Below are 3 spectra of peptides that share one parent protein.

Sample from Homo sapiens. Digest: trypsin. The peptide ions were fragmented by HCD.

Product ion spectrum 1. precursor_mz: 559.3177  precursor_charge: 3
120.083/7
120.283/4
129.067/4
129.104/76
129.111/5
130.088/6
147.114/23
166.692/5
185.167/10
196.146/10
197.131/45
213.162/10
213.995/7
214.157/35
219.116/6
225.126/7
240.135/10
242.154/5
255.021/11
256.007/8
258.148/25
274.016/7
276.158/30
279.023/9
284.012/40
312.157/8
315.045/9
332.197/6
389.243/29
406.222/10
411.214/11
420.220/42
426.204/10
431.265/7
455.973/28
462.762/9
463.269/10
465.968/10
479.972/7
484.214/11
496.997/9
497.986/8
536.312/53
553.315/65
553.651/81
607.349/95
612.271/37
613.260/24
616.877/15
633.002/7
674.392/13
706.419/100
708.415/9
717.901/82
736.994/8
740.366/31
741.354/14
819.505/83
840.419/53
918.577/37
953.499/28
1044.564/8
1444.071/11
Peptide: QLSDGEKVLVAFLEK
Match probability: 0.99
Not ruled out: n/a
Fragment ions:
120.083,imm F
129.104,y1-H2O
130.088,y1-NH3
147.114,y1
185.167,internal-VL-CO
213.162,internal-VL
214.157,a2
219.116,internal-AF
225.126,b2-NH3
242.154,b2
258.148,y2-H2O
276.158,y2
312.157,b3-NH3
389.243,y3
420.220,b8-H2O²⁺
426.204,b4-H2O
484.214,b5-NH3
536.312,y4
553.315,precursor-H2O³⁺
553.651,precursor-NH3³⁺
607.349,y5
612.271,b6-H2O
613.260,b6-NH3
616.877,y11²⁺
674.392,y12²⁺
706.419,y6
717.901,y13²⁺
740.366,b7-H2O
741.354,b7-NH3
819.505,y7
840.419,b8-NH3
918.577,y8
953.499,b9-NH3

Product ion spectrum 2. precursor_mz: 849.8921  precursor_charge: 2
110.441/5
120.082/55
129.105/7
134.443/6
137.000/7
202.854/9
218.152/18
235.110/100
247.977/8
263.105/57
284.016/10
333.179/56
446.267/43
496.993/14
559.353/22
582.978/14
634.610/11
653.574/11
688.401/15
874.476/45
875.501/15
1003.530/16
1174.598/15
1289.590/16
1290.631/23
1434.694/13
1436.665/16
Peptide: DFFDNGEWEILN(deam)AK
Match probability: 0.99
Not ruled out: n/a
Fragment ions:
120.082,imm F
129.105,y1-H2O
218.152,y2
235.110,a2
263.105,b2
333.179,y3
446.267,y4
559.353,y5
688.401,y6
874.476,y7
1003.530,y8
1174.598,y10
1289.590,y11
1436.665,y12

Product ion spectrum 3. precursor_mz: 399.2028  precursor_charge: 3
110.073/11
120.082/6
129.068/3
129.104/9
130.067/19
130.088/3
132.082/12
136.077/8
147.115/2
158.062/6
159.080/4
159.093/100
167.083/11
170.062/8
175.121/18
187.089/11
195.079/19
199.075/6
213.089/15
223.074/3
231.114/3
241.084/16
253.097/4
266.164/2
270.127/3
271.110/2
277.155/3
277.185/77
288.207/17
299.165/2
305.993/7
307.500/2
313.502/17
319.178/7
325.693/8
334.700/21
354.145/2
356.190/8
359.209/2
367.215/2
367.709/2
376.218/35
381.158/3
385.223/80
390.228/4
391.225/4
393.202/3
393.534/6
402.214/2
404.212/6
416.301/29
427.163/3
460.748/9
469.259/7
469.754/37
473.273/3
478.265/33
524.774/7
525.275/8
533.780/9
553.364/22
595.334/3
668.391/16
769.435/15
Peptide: (pyro)-QEWTDHKLR
Match probability: 0.99
Not ruled out: n/a
Fragment ions:
110.073,imm H
159.093,imm W
175.121,y1
213.089,a2
223.074,b2-H2O
241.084,b2
253.097,internal-DH
266.164,internal-HK
277.185,y4²⁺
288.207,y2
319.178,y7³⁺
325.693,y5-H2O²⁺
334.700,y5²⁺
354.145,internal-TDH
376.218,y6-H2O²⁺
385.223,y6²⁺
393.202,precursor-H2O³⁺
416.301,y3
427.163,b3
469.259,y7-H2O²⁺
469.754,y7-NH3²⁺
478.265,y7²⁺
533.780,y8-H2O²⁺
553.364,y4
668.391,y5
769.435,y6

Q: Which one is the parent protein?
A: Neuronal acetylcholine receptor subunit beta-3 (CHRNB3, Q05901).

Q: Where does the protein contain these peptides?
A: QEWTDHKLR (83-91), DFFDNGEWEILNAK (194-207), QLSDGEKVLVAFLEK (380-394).

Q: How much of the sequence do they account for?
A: They account for 38 of the protein's 458 residues (8%).